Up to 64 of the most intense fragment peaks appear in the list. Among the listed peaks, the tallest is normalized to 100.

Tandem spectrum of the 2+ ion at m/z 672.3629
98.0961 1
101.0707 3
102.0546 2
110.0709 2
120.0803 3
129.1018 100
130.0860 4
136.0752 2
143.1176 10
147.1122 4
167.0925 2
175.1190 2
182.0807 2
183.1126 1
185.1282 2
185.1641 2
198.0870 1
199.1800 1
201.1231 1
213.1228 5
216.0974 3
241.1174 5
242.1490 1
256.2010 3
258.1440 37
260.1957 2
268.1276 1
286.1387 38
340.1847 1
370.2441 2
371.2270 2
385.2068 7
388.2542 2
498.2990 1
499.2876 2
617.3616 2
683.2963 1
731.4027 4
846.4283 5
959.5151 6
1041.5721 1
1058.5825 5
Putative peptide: [+57.0215]-VEVLDNTQQLK
How sure: 0.65
Could also be: VE[+57.0215]VLDNTQQLK (confidence 0.05)
Precursor neutral mass: 1342.711 Da
Matched peaks (first sequence): 147.11 is y1, 260.20 is y2, 388.25 is y3, 617.36 is y5, 731.40 is y6, 846.43 is y7, 959.52 is y8, 1058.58 is y9, 286.14 is b2, 385.21 is b3, 130.09 is y1-17, 370.24 is y3-18, 371.23 is y3-17, 498.30 is y4-18, 499.29 is y4-17, 268.13 is b2-18, 129.10 is a1, 258.14 is a2, 198.09 is int(NT-18), 216.10 is int(NT), 242.15 is int(QL), 101.07 is imm Q, 102.05 is imm E

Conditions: Protease used: trypsin. The peptide ions were fragmented by HCD.